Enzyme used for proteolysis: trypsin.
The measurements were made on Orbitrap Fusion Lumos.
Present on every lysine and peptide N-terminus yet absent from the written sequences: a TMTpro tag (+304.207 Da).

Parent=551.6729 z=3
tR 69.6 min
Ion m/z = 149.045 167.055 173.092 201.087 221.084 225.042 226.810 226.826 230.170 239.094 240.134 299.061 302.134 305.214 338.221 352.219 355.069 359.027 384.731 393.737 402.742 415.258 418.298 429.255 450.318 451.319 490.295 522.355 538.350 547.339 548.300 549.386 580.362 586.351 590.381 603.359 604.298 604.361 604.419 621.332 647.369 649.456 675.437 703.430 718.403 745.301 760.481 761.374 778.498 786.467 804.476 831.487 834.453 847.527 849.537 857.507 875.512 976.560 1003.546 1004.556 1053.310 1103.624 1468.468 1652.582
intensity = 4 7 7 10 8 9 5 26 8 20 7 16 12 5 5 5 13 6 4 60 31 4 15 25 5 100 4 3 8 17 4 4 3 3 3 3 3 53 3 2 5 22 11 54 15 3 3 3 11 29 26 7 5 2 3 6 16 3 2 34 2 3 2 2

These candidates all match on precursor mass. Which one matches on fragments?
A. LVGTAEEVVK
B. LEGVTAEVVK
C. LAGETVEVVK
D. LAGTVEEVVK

LEGVTAEVVK, candidate B.

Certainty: high, 99%
Peaks accounted for: 173.092 [int(TA)]; 201.087 [int(AE)]; 302.134 [int(TAE)]; 305.214 [cleaved tag]; 418.298 [b1]; 451.319 [y1]; 547.339 [b2]; 586.351 [b3-18]; 604.361 [b3]; 649.456 [y3]; 675.437 [a4]; 703.430 [b4]; 760.481 [y4-18]; 778.498 [y4]; 786.467 [b5-18]; 804.476 [b5]; 849.537 [y5]; 857.507 [b6-18]; 875.512 [b6]; 976.560 [a7]; 1004.556 [b7]; 1103.624 [b8]